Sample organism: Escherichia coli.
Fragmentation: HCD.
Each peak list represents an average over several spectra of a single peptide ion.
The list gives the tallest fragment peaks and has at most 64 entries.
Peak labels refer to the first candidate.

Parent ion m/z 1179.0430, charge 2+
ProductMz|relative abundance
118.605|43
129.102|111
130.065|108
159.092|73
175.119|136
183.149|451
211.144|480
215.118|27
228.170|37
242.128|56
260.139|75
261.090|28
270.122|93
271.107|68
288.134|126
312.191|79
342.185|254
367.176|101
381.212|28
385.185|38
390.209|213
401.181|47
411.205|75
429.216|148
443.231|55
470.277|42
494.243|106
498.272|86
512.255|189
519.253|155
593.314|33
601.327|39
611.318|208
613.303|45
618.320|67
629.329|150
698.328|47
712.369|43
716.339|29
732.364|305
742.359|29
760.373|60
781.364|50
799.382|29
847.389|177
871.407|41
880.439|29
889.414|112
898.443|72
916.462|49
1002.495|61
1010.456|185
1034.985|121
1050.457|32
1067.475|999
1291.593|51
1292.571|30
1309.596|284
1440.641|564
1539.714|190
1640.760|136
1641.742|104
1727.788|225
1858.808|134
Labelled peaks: immonium W = 159.092, y1 = 175.119, a2 = 260.139, b2-H2O = 270.122, b2 = 288.134, internal TPI = 312.191, internal PIM = 342.185, b3-H2O = 367.176, b3 = 385.185, y3 = 390.209, internal PIMS = 429.216, internal TPIM = 443.231, a4 = 470.277, b4 = 498.272, y4 = 519.253, y5 = 618.320, internal PIMSTV = 629.329, b6-H2O = 698.328, b6 = 716.339, b7-H2O = 799.382, b8-H2O = 898.443, b8 = 916.462, y9-H2O = 1050.457, y11-H2O = 1292.571, y14 = 1641.742
Rank 1: WTPIMSTVMEIGYDN(+0.98)VESQR
Probability: 0.99
Explained intensity: 28%; Backbone bonds with an ion: 9 of 19; Source protein: Maltoporin (lamB, P02943); Protein positions: 341-360; Stretches of unproven order: W1-T2, M5-S6, T7-V8, M9-N15, S18-Q19